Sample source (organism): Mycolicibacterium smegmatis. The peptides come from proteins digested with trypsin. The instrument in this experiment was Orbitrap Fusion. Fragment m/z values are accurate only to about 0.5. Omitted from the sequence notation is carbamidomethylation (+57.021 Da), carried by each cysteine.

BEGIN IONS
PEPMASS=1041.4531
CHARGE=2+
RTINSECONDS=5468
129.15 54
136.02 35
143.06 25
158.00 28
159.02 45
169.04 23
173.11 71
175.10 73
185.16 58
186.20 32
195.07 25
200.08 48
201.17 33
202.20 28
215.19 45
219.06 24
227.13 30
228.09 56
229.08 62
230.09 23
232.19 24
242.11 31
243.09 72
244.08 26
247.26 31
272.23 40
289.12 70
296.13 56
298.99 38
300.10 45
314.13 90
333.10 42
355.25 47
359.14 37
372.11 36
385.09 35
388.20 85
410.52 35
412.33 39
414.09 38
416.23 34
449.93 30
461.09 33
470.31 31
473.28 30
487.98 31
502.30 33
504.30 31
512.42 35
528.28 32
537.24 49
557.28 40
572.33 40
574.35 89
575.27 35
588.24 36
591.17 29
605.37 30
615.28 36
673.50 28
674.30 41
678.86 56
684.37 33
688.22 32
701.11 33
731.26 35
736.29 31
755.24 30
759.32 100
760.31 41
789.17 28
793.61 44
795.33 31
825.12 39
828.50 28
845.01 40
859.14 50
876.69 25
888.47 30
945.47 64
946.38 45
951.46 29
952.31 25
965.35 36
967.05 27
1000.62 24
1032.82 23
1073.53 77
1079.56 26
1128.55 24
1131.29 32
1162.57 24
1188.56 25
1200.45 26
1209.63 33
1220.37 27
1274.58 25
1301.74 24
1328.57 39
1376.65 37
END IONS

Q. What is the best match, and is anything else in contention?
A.
1. EIAM[Oxidation]NMGMDGAWGQWVNR - high
2. EIAMNM[Oxidation]GMDGAWGQWVNR - very low
The doubt is over which residue is modified.

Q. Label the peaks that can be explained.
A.
175.10	y1
289.12	y2
388.20	y3
574.35	y4
759.32	y6
945.47	y7
1073.53	y9
537.24	y9++
1188.56	y10
1376.65	y12
243.09	b2
314.13	b3
461.09	b4
158.00	y1-NH3
684.37	y5-H2O
296.13	b3-H2O
688.22	b6-H2O
215.19	a2
159.02	immonium W
760.31	y6 M+1
946.38	y7 M+1

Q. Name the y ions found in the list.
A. y1, y2, y3, y4, y6, y7, y9, y10 and y12.

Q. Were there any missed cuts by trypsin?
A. Missed sites: 0.

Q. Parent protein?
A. Acyl-acyl-carrier protein desaturase DesA1 (des, I7FL78), residues 86 to 103.